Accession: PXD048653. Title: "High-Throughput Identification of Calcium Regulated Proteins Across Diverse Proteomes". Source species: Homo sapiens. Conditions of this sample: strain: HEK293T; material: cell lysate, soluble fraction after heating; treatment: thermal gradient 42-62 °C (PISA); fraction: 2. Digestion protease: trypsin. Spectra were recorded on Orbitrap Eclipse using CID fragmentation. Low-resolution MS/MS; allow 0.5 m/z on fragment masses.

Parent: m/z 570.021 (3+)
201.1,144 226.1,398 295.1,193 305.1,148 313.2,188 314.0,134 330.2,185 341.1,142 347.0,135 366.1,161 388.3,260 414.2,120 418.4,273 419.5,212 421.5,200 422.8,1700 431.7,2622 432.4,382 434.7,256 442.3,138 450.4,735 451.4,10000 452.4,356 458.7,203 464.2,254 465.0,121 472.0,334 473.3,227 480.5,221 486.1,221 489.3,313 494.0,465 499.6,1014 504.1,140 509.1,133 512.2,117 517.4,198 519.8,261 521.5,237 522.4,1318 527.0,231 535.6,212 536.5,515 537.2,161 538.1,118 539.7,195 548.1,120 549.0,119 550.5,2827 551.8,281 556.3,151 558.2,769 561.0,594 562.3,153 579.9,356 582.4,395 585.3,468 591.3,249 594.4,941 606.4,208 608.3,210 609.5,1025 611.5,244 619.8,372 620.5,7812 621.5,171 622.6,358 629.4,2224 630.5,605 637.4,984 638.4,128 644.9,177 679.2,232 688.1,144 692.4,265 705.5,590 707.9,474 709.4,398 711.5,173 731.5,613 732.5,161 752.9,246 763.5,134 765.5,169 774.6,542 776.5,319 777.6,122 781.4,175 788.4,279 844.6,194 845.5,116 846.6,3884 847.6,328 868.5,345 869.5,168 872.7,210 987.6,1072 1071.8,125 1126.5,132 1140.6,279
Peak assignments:
  451.4 y1 +K(tmtpro)
  550.5 y2 +V
  637.4 y3 +S
  431.7 y5 2+ +PQ
  418.4 b1 +(tmtpro)-I
  731.5 b4 +VLT
  846.6 b5 +D
  536.5 b7 2+ +PQ
  579.9 b8 2+ +S
  629.4 b9 2+ +V
  422.8 y5-H2O 2+
  1140.6 b8-H2O
  620.5 b9-H2O 2+
  452.4 y1 isotope
  638.4 y3 isotope
  732.5 b4 isotope
  847.6 b5 isotope
Candidate sequences:
* (tmtpro)-IVLTDPQSVK(tmtpro), 0.99
Formula: C65[13C]14H136N14[15N]4O22; Calculated mass: 1707.0428 Da; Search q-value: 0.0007; Protein: Mitogen-activated protein kinase 6 (MAPK6, Q16659); Residues: 51-60; Protein's organism: Homo sapiens; Residues the ladder does not order: V2-T4, P6-Q7